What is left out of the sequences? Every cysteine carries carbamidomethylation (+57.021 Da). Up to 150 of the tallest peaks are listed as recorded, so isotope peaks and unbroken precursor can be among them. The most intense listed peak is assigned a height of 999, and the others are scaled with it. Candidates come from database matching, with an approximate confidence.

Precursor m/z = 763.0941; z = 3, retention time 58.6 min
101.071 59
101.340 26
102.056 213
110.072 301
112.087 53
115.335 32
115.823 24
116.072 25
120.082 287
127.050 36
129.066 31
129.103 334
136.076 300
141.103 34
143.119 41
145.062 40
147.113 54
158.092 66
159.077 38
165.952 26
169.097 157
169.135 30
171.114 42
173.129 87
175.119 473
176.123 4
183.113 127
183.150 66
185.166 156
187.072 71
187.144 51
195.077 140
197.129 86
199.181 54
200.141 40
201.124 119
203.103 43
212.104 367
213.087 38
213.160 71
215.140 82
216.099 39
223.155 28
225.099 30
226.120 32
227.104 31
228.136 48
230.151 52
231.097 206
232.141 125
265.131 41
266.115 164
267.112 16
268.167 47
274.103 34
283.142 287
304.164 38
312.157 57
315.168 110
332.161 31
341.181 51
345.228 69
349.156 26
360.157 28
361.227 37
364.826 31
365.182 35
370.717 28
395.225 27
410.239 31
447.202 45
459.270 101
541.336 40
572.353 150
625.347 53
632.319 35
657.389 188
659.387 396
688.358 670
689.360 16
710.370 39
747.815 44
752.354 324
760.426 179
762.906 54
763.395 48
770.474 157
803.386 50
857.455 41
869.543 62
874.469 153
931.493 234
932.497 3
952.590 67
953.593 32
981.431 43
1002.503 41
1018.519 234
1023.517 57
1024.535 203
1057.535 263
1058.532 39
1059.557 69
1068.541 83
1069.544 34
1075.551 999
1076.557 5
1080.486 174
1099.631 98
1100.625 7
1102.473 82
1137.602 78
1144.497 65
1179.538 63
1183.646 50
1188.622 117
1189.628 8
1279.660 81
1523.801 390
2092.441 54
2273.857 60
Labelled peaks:
m/z 175.119: y1+
m/z 232.141: y2+
m/z 345.228: y3+
m/z 459.270: y4+
m/z 572.353: y5+
m/z 659.387: y6+
m/z 760.426: y7+
m/z 874.469: y8+
m/z 931.493: y9+
m/z 1018.519: y10+
m/z 1075.551: y11+
m/z 1188.622: y12+
m/z 230.151: b2+
m/z 657.389: b6+
m/z 770.474: b7+
m/z 869.543: b8+
m/z 1099.631: b10+
m/z 158.092: y1-NH3+
m/z 857.455: y8-NH3+
m/z 1057.535: y11-H2O+
m/z 952.590: b9-H2O+
m/z 315.168: internal LNS
m/z 102.056: imm E
m/z 112.087: imm R-NH3
m/z 176.123: y1+ isotope
m/z 932.497: y9+ isotope
m/z 953.593: b9-H2O+ isotope
m/z 1058.532: y11-H2O+ isotope
m/z 1076.557: y11+ isotope
m/z 1100.625: b10+ isotope
m/z 1189.628: y12+ isotope
Proposed peptide: TKLNSLIVTEIGSGNTSINLGR, probability 99%
Modifications: none; Calculated monoisotopic mass: 2286.2543 Da; Protein: S46 family peptidase (FUT82_12200, A0A0B7GRI3); Location: 62-83; Stretches of unproven order: T1-K2, L3-L6, T9-E10

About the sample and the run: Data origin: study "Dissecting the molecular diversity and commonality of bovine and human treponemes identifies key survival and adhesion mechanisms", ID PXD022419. Sample details: material: cell pellet. The proteins underwent trypsin digestion. Run on Q Exactive.